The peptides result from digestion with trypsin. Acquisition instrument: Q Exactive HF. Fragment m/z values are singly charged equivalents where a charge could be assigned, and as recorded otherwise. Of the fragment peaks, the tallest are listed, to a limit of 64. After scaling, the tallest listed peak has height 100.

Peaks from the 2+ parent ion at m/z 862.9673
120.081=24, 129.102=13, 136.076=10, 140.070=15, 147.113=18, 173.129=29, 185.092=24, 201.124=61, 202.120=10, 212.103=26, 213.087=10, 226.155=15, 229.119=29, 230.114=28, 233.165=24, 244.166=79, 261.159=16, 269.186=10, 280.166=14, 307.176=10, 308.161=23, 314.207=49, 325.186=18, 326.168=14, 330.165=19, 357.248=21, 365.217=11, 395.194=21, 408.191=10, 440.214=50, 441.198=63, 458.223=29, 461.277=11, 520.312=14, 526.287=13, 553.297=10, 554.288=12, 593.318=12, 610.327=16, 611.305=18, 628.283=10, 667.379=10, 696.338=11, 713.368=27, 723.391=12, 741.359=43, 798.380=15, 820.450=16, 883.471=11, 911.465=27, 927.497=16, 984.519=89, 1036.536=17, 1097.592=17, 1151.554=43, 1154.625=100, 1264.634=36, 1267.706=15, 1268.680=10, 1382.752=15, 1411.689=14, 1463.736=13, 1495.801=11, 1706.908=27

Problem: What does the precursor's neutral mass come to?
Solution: The neutral mass is 1723.920 Da, from (m/z − 1.00728) × 2.

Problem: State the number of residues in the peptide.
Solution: 15 residues.

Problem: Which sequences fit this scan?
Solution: QTLDIGIGPYFYLPK [almost certain, 99%]

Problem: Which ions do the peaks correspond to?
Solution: [(120.081, "immonium F"), (129.102, "y(1)-H2O"), (136.076, "immonium Y"), (147.113, "y(1)"), (201.124, "internal-LD-CO"), (202.120, "a(2)"), (212.103, "b(2)-H2O"), (213.087, "b(2)-NH3"), (226.155, "y(2)-H2O"), (229.119, "internal-LD"), (230.114, "b(2)"), (244.166, "y(2)"), (325.186, "b(3)-H2O"), (326.168, "b(3)-NH3"), (330.165, "internal-TLD"), (357.248, "y(3)"), (408.191, "internal-PYF"), (440.214, "b(4)-H2O"), (441.198, "b(4)-NH3"), (458.223, "b(4)"), (520.312, "y(4)"), (553.297, "b(5)-H2O"), (554.288, "b(5)-NH3"), (611.305, "b(6)-NH3"), (667.379, "y(5)"), (927.497, "y(7)"), (984.519, "y(8)"), (1097.592, "y(9)"), (1154.625, "y(10)"), (1267.706, "y(11)"), (1495.801, "y(13)")]

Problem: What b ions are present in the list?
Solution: b2 and b4.

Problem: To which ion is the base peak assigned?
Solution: Peak at m/z 1154.625, assigned y(10): the last 10 residues (GIGPYFYLPK), charge 1+.